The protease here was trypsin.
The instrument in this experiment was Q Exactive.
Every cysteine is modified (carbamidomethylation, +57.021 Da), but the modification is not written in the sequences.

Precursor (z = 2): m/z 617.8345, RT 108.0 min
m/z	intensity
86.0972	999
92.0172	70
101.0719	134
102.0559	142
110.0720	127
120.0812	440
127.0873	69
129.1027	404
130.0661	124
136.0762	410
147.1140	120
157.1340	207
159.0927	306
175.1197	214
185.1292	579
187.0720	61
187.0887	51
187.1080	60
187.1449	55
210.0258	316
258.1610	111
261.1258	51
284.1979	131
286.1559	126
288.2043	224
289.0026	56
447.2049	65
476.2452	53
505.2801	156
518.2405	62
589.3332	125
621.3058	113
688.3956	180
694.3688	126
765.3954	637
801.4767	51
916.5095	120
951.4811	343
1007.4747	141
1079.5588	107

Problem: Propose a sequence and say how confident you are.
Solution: LAVWPYWATK [0.99]

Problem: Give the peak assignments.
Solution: y1 (147.1140); y4 (505.2801); y6 (765.3954); y7 (951.4811); y7^2 (476.2452); b2 (185.1292); b3 (284.1979); y1-H2O (129.1027); a2 (157.1340); internal VW-CO (258.1610); internal PY (261.1258); internal VW (286.1559); internal WPY (447.2049); internal PYWA (518.2405); immonium L/I (86.0972); immonium Y (136.0762); immonium W (159.0927)

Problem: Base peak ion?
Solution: Ion immonium L/I is the peak at m/z 86.0972: the immonium ion of leucine or isoleucine.

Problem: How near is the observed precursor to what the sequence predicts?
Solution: The calculated value is m/z 617.8346, and the resulting error is -0.1 ppm.